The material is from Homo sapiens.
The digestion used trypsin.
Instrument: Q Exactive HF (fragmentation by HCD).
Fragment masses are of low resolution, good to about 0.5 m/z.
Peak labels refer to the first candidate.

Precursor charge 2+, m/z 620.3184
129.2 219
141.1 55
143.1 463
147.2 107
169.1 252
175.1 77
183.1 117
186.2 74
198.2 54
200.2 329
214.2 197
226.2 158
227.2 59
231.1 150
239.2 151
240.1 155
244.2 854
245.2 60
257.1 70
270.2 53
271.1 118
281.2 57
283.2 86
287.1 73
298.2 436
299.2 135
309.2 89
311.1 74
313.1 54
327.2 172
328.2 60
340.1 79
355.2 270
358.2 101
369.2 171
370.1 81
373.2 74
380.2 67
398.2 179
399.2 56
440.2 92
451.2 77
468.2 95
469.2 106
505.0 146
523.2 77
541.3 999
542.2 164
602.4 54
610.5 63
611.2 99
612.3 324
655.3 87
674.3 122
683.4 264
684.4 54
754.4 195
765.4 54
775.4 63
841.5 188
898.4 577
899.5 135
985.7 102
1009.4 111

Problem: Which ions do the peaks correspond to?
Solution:
mz,ion
129.2,y1-H2O+
143.1,b2+
147.2,y1+
186.2,a3+
214.2,b3+
226.2,y2-H2O+
244.2,y2+
355.2,y3-H2O+
373.2,y3+
399.2,b5+
468.2,b6-H2O+
469.2,b6-NH3+
523.2,y5-H2O+
541.3,y5+
542.2,y5+ M+1
612.3,y6+
683.4,y7+
684.4,y7+ M+1
754.4,y8+
841.5,y9+
898.4,y10+
899.5,y10+ M+1
1009.4,y11-NH3+

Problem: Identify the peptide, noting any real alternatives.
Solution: AAAQGSAAAPAEPK
How sure: 99%
Competing matches: none found

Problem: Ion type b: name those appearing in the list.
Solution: b2, b3 and b5.

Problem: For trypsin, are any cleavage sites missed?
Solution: No.

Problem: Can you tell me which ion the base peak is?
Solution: Ion y5+ is the peak at m/z 541.3: the last 5 residues (PAEPK), charge 1+.